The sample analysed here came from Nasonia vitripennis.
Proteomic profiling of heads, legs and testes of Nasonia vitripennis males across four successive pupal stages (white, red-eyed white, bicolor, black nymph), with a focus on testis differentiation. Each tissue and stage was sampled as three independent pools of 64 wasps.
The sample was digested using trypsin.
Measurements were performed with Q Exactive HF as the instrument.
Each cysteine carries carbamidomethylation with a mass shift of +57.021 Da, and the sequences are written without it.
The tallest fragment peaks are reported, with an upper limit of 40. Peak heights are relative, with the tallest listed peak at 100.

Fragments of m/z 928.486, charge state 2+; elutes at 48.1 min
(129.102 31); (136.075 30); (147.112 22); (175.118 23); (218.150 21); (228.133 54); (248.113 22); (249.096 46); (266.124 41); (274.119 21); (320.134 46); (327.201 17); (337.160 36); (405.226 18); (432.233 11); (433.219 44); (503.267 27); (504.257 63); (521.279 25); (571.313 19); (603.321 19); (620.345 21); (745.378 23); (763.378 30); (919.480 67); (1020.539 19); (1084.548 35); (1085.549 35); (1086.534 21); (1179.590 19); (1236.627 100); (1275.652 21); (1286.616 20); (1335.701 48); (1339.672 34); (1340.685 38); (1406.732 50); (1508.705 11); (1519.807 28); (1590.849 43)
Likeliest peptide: QHALAVGTTTLSTEDIAK
Chance of being right: 0.90
Modified residues: none
Species: Nasonia vitripennis
Neutral mass: 1854.957 Da
Residues whose order the peaks leave open: Q1-H2, T8-L11, S12-I16
Explained peaks: 129.102: y1-H2O, 147.112: y1, 218.150: y2, 228.133: internal AVG, 248.113: b2-H2O, 249.096: b2-NH3, 266.124: b2, 320.134: b3-NH3, 337.160: b3, 432.233: b4-H2O, 433.219: b4-NH3, 503.267: b5-H2O, 504.257: b5-NH3, 521.279: b5, 603.321: b6-NH3, 620.345: b6, 745.378: y7-H2O, 763.378: y7, 919.480: prec-H2O++, 1179.590: y11, 1236.627: y12, 1335.701: y13, 1406.732: y14, 1508.705: b15-NH3, 1519.807: y15, 1590.849: y16